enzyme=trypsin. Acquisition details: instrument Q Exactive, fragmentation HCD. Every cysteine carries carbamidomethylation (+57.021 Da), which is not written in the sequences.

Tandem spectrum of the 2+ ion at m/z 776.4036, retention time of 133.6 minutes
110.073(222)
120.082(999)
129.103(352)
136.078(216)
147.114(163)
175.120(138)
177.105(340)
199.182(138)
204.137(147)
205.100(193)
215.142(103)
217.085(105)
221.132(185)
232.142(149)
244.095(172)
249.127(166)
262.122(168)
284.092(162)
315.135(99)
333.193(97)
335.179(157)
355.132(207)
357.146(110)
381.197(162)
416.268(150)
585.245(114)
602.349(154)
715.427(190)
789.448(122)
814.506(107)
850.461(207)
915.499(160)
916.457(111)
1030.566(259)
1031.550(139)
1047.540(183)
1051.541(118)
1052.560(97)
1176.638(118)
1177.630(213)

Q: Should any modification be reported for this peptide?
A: No, there is none to report.

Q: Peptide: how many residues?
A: Length: 14 residues.

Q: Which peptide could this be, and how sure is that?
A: {"DTGTFDTVLWAIGR": "99%"}

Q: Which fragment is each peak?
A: y1 = 175.120, y2 = 232.142, y4 = 416.268, y5 = 602.349, y6 = 715.427, y7 = 814.506, y9 = 1030.566, y10 = 1177.630, b2 = 217.085, b4-H2O = 357.146, F immonium = 120.082

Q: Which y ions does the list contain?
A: y1, y2, y4, y5, y6, y7, y9 and y10.

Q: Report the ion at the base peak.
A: mz=120.082; ion=F immonium; description=the immonium ion of phenylalanine

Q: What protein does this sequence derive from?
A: Thioredoxin reductase 2, mitochondrial (TXNRD2, Q9NNW7), residues 305 to 318.